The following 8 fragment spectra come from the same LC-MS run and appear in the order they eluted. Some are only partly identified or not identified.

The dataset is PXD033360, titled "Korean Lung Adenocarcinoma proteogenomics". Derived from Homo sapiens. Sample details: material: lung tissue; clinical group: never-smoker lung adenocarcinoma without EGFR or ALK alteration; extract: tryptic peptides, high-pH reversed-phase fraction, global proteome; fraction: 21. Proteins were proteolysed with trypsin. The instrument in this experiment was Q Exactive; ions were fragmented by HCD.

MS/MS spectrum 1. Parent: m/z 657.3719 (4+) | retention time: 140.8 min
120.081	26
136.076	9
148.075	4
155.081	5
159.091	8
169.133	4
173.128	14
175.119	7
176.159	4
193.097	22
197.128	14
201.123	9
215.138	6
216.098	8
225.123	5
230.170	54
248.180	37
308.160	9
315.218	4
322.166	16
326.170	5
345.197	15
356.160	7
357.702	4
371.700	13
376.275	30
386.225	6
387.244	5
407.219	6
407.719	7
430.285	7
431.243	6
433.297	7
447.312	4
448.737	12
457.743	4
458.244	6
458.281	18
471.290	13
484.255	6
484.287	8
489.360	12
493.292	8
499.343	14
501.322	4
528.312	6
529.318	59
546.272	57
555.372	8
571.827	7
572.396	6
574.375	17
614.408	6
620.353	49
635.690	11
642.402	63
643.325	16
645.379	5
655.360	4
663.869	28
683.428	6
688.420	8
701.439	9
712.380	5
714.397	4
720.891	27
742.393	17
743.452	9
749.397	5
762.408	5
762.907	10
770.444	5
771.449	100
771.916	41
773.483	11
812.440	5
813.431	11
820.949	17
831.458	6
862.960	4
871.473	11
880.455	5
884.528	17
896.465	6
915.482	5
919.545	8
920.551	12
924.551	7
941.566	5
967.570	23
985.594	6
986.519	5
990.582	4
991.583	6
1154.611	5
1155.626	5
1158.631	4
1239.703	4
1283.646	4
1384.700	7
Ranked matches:
  (+229.16)-DIALEITVTNSPSNPRNPTK(+229.16) with an M+1 precursor, probability 0.99
Modified residues: a TMT 6/10/11-plex tag on the N-terminus and a TMT 6/10/11-plex tag on K20
Theoretical neutral mass: 2624.4539 Da
Intensity explained: 54%
Bonds covered: 16 of 19
Protein: Integrin alpha-6 (ITGA6, P23229)
Order taken from the database: V8-T9, P15-R16, P18-T19
Marked peaks: 376.28 is y1, 574.38 is y3, 688.42 is y4, 941.57 is y6, 471.29 is y6++, 528.31 is y7++, 571.83 is y8++, 1239.70 is y9, 620.35 is y9++, 663.87 is y10++, 720.89 is y11++, 820.95 is y13++, 871.47 is y14++, 345.20 is b1, 458.28 is b2, 529.32 is b3, 642.40 is b4, 771.45 is b5, 884.53 is b6, 924.55 is y6-NH3, 655.36 is y10-NH3++, 712.38 is y11-NH3++, 762.41 is y12-H2O++, 762.91 is y12-NH3++, 812.44 is y13-NH3++, 862.96 is y14-NH3++, 967.57 is b7-H2O, 430.29 is a2, 501.32 is a3, 614.41 is a4, 743.45 is a5, 173.13 is int(TV-CO), 197.13 is int(IT-H2O), 201.12 is int(TV), 215.14 is int(IT), 216.10 is int(TN), 230.17 is whole tag

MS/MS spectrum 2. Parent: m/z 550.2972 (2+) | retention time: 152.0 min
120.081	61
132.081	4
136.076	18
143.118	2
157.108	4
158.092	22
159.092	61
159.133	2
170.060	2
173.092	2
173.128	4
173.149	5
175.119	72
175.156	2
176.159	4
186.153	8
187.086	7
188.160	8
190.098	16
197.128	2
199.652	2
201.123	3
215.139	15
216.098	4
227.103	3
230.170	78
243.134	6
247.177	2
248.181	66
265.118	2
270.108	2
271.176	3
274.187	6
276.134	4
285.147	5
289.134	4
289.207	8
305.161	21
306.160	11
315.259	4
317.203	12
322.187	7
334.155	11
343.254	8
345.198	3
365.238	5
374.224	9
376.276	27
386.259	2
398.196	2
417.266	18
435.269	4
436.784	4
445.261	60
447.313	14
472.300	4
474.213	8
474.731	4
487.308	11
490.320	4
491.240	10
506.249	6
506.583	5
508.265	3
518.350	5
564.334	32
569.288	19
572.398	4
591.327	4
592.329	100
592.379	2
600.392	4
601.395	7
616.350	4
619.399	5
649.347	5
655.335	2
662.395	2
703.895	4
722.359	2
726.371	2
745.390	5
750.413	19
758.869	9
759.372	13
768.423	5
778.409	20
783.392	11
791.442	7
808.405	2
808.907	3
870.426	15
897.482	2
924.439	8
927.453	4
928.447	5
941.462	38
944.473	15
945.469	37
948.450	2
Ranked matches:
  (+229.16)-SGAFWFR, probability 0.99
Modified residues: a TMT 6/10/11-plex tag on the N-terminus
Theoretical neutral mass: 1098.5814 Da
Mass error: -1.4 ppm
Intensity explained: 54%
Bonds covered: 6 of 6
Protein: Microfibril-associated glycoprotein 4 (MFAP4, P55083)
Cleavage: one end was not made by the enzyme
Order taken from the database: none
Marked peaks: 175.12 is y1, 322.19 is y2, 508.27 is y3, 655.34 is y4, 726.37 is y5, 783.39 is y6, 317.20 is b1, 374.22 is b2, 445.26 is b3, 592.33 is b4, 778.41 is b5, 157.11 is y1-H2O, 158.09 is y1-NH3, 305.16 is y2-NH3, 491.24 is y3-NH3, 289.21 is a1, 417.27 is a3, 564.33 is a4, 750.41 is a5, 276.13 is int(GAF), 306.16 is int(FW-CO), 334.16 is int(FW), 120.08 is F immonium, 159.09 is W immonium, 230.17 is whole tag

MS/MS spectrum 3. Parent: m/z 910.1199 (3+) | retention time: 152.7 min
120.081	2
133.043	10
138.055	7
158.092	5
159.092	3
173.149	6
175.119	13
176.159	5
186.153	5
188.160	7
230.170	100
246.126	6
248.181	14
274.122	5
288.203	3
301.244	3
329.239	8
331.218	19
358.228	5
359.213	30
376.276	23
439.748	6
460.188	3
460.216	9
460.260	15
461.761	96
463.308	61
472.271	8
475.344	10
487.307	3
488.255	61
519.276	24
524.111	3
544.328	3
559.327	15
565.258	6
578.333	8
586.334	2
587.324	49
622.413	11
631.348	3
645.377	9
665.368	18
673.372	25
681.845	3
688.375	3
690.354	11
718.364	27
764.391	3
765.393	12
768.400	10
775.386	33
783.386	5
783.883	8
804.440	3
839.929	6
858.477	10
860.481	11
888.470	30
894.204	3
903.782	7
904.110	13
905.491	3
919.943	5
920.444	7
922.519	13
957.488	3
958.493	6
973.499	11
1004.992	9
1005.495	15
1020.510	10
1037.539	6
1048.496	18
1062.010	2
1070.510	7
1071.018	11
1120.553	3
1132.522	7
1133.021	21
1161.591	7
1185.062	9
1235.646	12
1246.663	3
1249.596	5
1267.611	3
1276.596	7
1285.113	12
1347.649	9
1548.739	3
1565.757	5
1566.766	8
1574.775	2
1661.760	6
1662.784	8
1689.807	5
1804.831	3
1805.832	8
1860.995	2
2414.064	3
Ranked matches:
  (+229.16)-EEVMGLC(+57.02)IGELNDDTRSDSK(+229.16) with an M+2 precursor, probability 0.99
Modified residues: a TMT 6/10/11-plex tag on the N-terminus, carbamidomethylation on C7 and a TMT 6/10/11-plex tag on K20
Theoretical neutral mass: 2725.3304 Da
Intensity explained: 75%
Bonds covered: 16 of 19
Protein: Lys-63-specific deubiquitinase BRCC36 (BRCC3, P46736)
Order taken from the database: G9-E10, L11-N12, T15-R16
Marked peaks: 376.28 is y1, 463.31 is y2, 578.33 is y3, 665.37 is y4, 922.52 is y6, 461.76 is y6++, 1037.54 is y7, 519.28 is y7++, 690.35 is y10++, 1565.76 is y12, 783.39 is y12++, 839.93 is y13++, 919.94 is y14++, 1004.99 is y16++, 1070.51 is y17++, 359.21 is b1, 488.26 is b2, 587.32 is b3, 718.36 is b4, 775.39 is b5, 888.47 is b6, 1048.50 is b7, 1161.59 is b8, 1347.65 is b10, 1574.78 is b12, 1689.81 is b13, 1804.83 is b14, 1132.52 is b18++, 804.44 is y5-NH3, 905.49 is y6-NH3, 1020.51 is y7-NH3, 1249.60 is y9-NH3, 681.85 is y10-NH3++, 1548.74 is y12-NH3, 1062.01 is y17-NH3++, 331.22 is a1, 460.26 is a2, 559.33 is a3, 860.48 is a6, 903.78 is parent-NH3+++, 246.13 is int(LC(+57.02)-CO), 274.12 is int(LC(+57.02)), 460.19 is int(C(+57.02)IGE), 460.22 is int(DTRS), 133.04 is C(cam) immonium, 230.17 is whole tag, 783.88 is y12++ isotope, 904.11 is parent-NH3+++ isotope, 920.44 is y14++ isotope, 1005.50 is y16++ isotope, 1071.02 is y17++ isotope, 1133.02 is b18++ isotope, 1566.77 is y12 isotope, 1805.83 is b14 isotope

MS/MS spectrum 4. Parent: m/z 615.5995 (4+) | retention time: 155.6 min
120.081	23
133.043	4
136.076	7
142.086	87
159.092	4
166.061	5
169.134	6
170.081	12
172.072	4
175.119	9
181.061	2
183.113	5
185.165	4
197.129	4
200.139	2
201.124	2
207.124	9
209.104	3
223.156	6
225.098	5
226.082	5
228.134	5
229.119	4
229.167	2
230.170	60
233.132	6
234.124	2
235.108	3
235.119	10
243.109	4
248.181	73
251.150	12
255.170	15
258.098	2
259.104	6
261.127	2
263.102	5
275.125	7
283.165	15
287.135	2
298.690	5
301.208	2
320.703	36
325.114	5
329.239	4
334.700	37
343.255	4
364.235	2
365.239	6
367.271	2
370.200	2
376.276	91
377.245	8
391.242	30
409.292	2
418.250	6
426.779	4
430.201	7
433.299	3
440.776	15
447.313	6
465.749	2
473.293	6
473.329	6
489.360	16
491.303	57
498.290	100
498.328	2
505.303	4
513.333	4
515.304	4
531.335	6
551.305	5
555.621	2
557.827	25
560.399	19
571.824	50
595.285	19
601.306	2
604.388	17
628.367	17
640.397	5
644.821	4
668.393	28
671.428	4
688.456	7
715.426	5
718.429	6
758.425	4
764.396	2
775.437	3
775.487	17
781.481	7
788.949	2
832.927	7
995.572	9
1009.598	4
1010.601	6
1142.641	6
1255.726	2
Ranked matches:
  (+229.16)-TSLHIVDFLVQNSGNLDK(+229.16) with an M+1 precursor, probability 0.98
Modified residues: a TMT 6/10/11-plex tag on the N-terminus and a TMT 6/10/11-plex tag on K18
Theoretical neutral mass: 2457.3633 Da
Intensity explained: 53%
Bonds covered: 12 of 17
Protein: Arf-GAP with SH3 domain, ANK repeat and PH domain-containing protein 2 (ASAP2, O43150)
Order taken from the database: T1-S2, V10-G14
Marked peaks: 376.28 is y1, 491.30 is y2, 604.39 is y3, 718.43 is y4, 418.25 is b2, 531.34 is b3, 668.39 is b4, 334.70 is b4++, 781.48 is b5, 391.24 is b5++, 440.78 is b6++, 995.57 is b7, 498.29 is b7++, 1142.64 is b8, 571.82 is b8++, 1255.73 is b9, 628.37 is b9++, 473.29 is y2-H2O, 758.43 is y5-NH3, 640.40 is a4, 172.07 is int(GN), 183.11 is int(SL-H2O), 200.14 is int(VQ-CO), 201.12 is int(SL), 223.16 is int(LH-CO), 228.13 is int(VQ), 229.12 is int(LD), 235.11 is int(DF-CO), 243.11 is int(QN), 251.15 is int(LH), 259.10 is int(NSG), 263.10 is int(DF), 364.24 is int(LHI), 120.08 is F immonium, 230.17 is whole tag

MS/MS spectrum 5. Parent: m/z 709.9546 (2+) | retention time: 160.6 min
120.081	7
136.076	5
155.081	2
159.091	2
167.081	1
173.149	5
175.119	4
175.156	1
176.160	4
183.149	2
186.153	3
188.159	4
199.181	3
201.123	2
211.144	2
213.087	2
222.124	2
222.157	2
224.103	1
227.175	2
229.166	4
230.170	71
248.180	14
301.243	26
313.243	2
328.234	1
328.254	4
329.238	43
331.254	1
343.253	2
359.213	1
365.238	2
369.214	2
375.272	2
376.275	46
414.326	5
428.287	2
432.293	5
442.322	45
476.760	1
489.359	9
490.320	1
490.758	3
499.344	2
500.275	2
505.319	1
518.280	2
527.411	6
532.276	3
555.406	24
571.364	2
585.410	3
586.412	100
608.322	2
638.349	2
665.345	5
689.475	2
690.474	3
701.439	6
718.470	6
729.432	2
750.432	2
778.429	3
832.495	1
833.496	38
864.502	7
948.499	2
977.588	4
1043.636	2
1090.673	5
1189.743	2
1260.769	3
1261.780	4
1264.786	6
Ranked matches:
  (+229.16)-VLIYDPIK(+229.16), probability 0.99
Modified residues: a TMT 6/10/11-plex tag on the N-terminus and a TMT 6/10/11-plex tag on K8
Theoretical neutral mass: 1417.8950 Da
Mass error: -0.3 ppm
Intensity explained: 77%
Bonds covered: 7 of 7
Protein: Eukaryotic translation initiation factor 3 subunit H (EIF3H, O15372)
Cleavage: one end was not made by the enzyme
Order taken from the database: none
Marked peaks: 376.28 is y1, 489.36 is y2, 586.41 is y3, 701.44 is y4, 864.50 is y5, 977.59 is y6, 1090.67 is y7, 329.24 is b1, 442.32 is b2, 555.41 is b3, 718.47 is b4, 833.50 is b5, 1043.64 is b7, 301.24 is a1, 414.33 is a2, 527.41 is a3, 690.47 is a4, 183.15 is int(PI-CO), 199.18 is int(LI-CO), 211.14 is int(PI), 213.09 is int(DP), 227.18 is int(LI), 136.08 is Y immonium, 230.17 is whole tag

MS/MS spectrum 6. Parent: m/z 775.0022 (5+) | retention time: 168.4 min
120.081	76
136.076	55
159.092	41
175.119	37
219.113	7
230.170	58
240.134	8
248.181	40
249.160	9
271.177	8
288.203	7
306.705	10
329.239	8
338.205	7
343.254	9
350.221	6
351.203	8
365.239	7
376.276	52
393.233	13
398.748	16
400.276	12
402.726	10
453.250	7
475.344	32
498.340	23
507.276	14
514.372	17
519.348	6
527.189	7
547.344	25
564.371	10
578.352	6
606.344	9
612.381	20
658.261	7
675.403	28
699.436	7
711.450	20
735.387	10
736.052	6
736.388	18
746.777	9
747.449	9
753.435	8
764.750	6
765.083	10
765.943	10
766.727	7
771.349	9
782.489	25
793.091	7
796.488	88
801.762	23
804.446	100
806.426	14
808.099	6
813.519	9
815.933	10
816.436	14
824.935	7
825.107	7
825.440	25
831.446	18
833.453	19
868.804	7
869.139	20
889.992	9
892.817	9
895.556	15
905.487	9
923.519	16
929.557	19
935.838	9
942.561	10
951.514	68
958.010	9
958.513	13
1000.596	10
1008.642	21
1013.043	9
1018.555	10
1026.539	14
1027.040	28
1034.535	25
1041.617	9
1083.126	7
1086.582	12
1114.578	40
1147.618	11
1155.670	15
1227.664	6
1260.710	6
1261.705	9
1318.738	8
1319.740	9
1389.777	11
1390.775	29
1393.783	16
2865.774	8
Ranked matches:
  (+229.16)-LGFQEFYIQGGDWGSLIC(+57.02)TNM(+15.99)AQLVPSHVK(+229.16) with an M+1 precursor, probability 0.90
Modified residues: a TMT 6/10/11-plex tag on the N-terminus, carbamidomethylation on C18, oxidation on M21 and a TMT 6/10/11-plex tag on K30
Theoretical neutral mass: 3868.9686 Da
Intensity explained: 47%
Bonds covered: 15 of 29
Protein: Epoxide hydrolase 1 (EPHX1, P07099)
Order taken from the database: Q9-Q23
Marked peaks: 376.28 is y1, 475.34 is y2, 306.71 is y3++, 699.44 is y4, 350.22 is y4++, 796.49 is y5, 398.75 is y5++, 895.56 is y6, 1008.64 is y7, 343.25 is b1, 400.28 is b2, 547.34 is b3, 675.40 is b4, 804.45 is b5, 951.51 is b6, 1114.58 is b7, 1227.66 is b8, 1013.04 is y16-H2O++, 519.35 is a3, 923.52 is a6, 1086.58 is a7, 120.08 is F immonium, 136.08 is Y immonium, 159.09 is W immonium, 230.17 is whole tag

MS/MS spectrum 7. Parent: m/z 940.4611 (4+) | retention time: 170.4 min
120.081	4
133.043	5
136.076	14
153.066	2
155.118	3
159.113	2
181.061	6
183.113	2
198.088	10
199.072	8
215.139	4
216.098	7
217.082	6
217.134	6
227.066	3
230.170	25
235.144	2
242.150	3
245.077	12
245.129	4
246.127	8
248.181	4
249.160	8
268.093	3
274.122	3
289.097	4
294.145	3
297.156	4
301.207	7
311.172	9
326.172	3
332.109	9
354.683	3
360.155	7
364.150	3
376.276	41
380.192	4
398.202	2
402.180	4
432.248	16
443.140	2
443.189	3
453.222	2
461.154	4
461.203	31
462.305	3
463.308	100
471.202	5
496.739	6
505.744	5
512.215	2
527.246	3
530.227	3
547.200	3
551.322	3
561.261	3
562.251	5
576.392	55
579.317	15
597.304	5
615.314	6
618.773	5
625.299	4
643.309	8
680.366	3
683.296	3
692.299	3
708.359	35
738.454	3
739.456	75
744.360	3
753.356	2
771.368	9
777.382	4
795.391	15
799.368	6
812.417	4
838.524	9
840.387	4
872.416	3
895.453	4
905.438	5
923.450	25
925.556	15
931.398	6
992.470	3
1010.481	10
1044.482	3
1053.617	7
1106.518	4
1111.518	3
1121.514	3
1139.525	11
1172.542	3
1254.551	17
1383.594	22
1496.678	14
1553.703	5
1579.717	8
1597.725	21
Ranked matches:
  (+229.16)-AMFESQSEDELTPFDM(+15.99)SIQC(+57.02)IQSVYISK(+229.16) with an M+1 precursor, probability 0.80
  (+229.16)-AMFESQSEDELTP(+15.99)FDMSIQC(+57.02)IQSVYISK(+229.16) with an M+1 precursor, probability 0.15
The doubt is over which residue is modified.
Protein: X-ray repair cross-complementing protein 6 (XRCC6, P12956)
Marked peaks (best match): 376.28 is y1, 463.31 is y2, 576.39 is y3, 739.46 is y4, 838.52 is y5, 925.56 is y6, 1053.62 is y7, 301.21 is b1, 432.25 is b2, 579.32 is b3, 708.36 is b4, 795.39 is b5, 923.45 is b6, 1010.48 is b7, 1139.53 is b8, 1254.55 is b9, 1383.59 is b10, 1496.68 is b11, 1597.73 is b12, 777.38 is b5-H2O, 905.44 is b6-H2O, 992.47 is b7-H2O, 1121.51 is b8-H2O, 1579.72 is b12-H2O, 551.32 is a3, 680.37 is a4, 895.45 is a6, 198.09 is int(SQ-H2O), 199.07 is int(ES-H2O), 215.14 is int(LT), 216.10 is int(SQ), 217.08 is int(ES), 217.13 is int(PF-CO), 227.07 is int(ED-H2O), 242.15 is int(IQ), 245.08 is int(ED), 245.13 is int(PF), 246.13 is int(C(+57.02)I-CO), 274.12 is int(C(+57.02)I), 289.10 is int(QC(+57.02)), 332.11 is int(SED), 360.16 is int(PFD), 364.15 is int(FES), 402.18 is int(IQC(+57.02)), 461.15 is int(SEDE), 461.20 is int(TPFD), 120.08 is F immonium, 133.04 is C(cam) immonium, 136.08 is Y immonium, 230.17 is whole tag

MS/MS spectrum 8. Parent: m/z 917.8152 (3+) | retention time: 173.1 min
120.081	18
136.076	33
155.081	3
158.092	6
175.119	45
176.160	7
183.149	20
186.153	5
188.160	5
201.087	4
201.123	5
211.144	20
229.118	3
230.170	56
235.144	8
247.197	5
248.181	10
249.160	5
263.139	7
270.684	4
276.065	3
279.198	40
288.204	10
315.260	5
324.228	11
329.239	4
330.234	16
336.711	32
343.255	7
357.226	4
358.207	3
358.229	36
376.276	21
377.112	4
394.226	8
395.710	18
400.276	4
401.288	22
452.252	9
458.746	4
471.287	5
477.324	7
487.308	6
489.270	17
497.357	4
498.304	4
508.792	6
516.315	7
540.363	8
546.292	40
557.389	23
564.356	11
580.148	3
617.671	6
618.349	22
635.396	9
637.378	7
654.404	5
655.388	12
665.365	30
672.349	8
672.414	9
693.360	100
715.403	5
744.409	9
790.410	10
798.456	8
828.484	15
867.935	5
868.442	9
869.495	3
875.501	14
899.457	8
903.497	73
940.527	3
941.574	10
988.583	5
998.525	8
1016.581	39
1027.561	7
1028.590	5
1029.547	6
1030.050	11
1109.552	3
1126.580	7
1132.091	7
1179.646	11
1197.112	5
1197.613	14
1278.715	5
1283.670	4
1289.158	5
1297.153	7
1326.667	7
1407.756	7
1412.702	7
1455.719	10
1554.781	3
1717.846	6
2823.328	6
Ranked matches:
  (+229.16)-QMGFPLIYVEAEQVEDDRLLR with an M+1 precursor, probability 0.90
Modified residues: a TMT 6/10/11-plex tag on the N-terminus
Theoretical neutral mass: 2749.4312 Da
Intensity explained: 75%
Bonds covered: 17 of 20
Protein: Puromycin-sensitive aminopeptidase (NPEPPS, P55786)
Order taken from the database: A11-V14
Marked peaks: 175.12 is y1, 288.20 is y2, 401.29 is y3, 557.39 is y4, 279.20 is y4++, 672.41 is y5, 336.71 is y5++, 394.23 is y6++, 458.75 is y7++, 672.35 is y11++, 867.94 is y14++, 1029.55 is y17++, 1197.11 is y20++, 358.23 is b1, 489.27 is b2, 546.29 is b3, 693.36 is b4, 790.41 is b5, 903.50 is b6, 1016.58 is b7, 1179.65 is b8, 1278.72 is b9, 1407.76 is b10, 158.09 is y1-NH3, 540.36 is y4-NH3, 270.68 is y4-NH3++, 654.40 is y5-H2O, 655.39 is y5-NH3, 899.46 is y7-NH3, 998.53 is y8-NH3, 1126.58 is y9-NH3, 1326.67 is y11-NH3, 1455.72 is y12-NH3, 1554.78 is y13-NH3, 1717.85 is y14-NH3, 330.23 is a1, 665.37 is a4, 875.50 is a6, 988.58 is a7, 183.15 is int(PL-CO), 201.09 is int(EA), 201.12 is int(VE-CO), 211.14 is int(PL), 229.12 is int(VE), 235.14 is int(YV-CO), 263.14 is int(YV), 324.23 is int(PLI), 498.30 is int(DRLL), 715.40 is int(PLIYVE), 120.08 is F immonium, 136.08 is Y immonium, 230.17 is whole tag, 868.44 is y14++ isotope, 1030.05 is y17++ isotope, 1197.61 is y20++ isotope